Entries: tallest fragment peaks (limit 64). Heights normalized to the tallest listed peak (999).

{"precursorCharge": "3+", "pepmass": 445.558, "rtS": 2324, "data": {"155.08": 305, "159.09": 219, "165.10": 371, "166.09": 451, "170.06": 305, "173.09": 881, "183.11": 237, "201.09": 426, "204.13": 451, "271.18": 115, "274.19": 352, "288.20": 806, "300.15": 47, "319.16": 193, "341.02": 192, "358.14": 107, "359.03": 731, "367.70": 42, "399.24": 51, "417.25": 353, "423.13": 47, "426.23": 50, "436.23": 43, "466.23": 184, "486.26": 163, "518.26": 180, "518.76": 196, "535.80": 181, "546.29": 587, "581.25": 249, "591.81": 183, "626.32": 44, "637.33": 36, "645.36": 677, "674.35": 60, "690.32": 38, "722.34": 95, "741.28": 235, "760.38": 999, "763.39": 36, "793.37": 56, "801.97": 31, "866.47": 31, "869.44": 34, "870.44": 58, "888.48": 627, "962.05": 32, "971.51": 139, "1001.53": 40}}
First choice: AEVM(ox)KDVEELR - 99%
Theoretical neutral mass: 1333.6548 Da
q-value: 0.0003
Order not fixed by the main ion series: A1-E2, L10-R11
Fragment ions: a2 (173.09) | b2 (201.09) | y2-17 (271.18) | y2 (288.20) | b3 (300.15) | y3-18 (399.24) | y3 (417.25) | y7-17^2 (436.23) | y8-64^2 (486.26) | y8^2 (518.26) | y8^2 13C (518.76) | y4 (546.29) | b6-64 (626.32) | y5 (645.36) | b6 (690.32) | y6 (760.38) | y7 (888.48) | y8-64 (971.51)

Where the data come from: Organism: Salmo salar. The sample: material: blood plasma. Digestion: trypsin. The data come from Q Exactive.